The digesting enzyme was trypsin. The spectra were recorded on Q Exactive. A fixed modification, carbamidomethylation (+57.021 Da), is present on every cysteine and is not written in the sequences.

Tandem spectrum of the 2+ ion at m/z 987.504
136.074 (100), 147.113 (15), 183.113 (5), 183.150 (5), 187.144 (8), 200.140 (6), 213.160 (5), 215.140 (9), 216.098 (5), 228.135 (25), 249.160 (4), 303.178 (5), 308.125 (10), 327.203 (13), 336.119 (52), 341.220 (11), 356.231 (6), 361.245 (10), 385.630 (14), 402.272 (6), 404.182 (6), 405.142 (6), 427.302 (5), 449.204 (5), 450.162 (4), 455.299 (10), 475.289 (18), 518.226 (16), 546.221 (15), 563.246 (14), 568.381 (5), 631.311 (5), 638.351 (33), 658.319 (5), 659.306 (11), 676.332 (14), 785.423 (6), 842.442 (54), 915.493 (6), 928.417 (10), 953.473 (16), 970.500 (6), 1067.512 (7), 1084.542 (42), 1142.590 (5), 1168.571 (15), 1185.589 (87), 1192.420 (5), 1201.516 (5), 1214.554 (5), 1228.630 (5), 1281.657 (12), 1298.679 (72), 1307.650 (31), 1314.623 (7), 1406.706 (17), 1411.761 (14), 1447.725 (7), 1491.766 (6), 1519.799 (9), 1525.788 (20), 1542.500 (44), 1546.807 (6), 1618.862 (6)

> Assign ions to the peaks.
147.113,y1 +K
361.245,y3 +TL
475.289,y4 +N
638.351,y5 +Y
785.423,y6 +F
842.442,y7 +G
970.500,y8 +Q
1084.542,y9 +N
1185.589,y10 +T
1298.679,y11 +L
1411.761,y12 +L
1525.788,y13 +N
336.119,b3 +DGY
449.204,b4 +I
563.246,b5 +N
676.332,b6 +L
953.473,y8-NH3
1067.512,y9-NH3
1168.571,y10-NH3
1281.657,y11-NH3
546.221,b5-NH3
658.319,b6-H2O
659.306,b6-NH3
308.125,a3
187.144,internal LT-CO
200.140,internal IN-CO
215.140,internal LT
216.098,internal TN
228.135,internal IN
341.220,internal INL
136.074,Imm-Y

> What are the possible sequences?
DGYINLLTNQGFYNTLK [99%]
Looks chimeric with: KNIVIVGFDATDDAIAAIK/2 at m/z 987.55, with b3 356.231, y4 402.272, b4 455.299, b5 568.381, y13 1307.650, y15 1519.799, y16 1618.862